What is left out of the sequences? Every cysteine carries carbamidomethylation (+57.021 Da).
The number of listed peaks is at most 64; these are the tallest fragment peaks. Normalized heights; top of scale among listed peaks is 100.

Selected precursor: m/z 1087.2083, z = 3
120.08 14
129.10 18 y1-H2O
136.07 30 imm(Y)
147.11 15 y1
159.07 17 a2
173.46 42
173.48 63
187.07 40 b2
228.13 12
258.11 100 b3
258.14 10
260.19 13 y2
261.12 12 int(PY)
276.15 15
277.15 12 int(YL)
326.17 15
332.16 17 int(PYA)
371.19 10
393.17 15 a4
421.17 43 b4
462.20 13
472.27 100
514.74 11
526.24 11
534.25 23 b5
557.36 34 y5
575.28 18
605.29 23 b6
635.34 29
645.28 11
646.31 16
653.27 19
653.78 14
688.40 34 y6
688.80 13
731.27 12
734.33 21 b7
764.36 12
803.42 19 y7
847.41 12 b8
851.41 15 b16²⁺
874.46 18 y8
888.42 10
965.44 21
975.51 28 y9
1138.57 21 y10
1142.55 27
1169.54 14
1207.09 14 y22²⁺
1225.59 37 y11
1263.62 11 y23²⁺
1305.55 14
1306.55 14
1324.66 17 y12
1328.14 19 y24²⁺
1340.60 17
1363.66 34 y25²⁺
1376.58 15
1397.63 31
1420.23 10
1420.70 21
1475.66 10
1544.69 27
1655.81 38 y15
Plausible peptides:
#1 DAAYLAELETLDNGKPYAVSYTADMPTVIK | 0.99
Modifications: none; Elemental formula: C146H227N33O49S; Mass error: +0.8 ppm; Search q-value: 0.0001; Protein match: Aldehyde dehydrogenase, mitochondrial (H4Q32_002220, A0ABQ8MNG5); Residues the ladder does not order: D1-A2, E9-K15, Y17-A18, P26-V28

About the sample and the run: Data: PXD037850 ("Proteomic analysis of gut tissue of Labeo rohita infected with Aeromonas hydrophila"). Sample: Labeo rohita. The sample: material: intestine tissue; treatment: vehicle (PBS injection); time: 48 hours post infection. Enzymatic digestion was performed using trypsin. Run on Orbitrap Fusion, fragmented with HCD.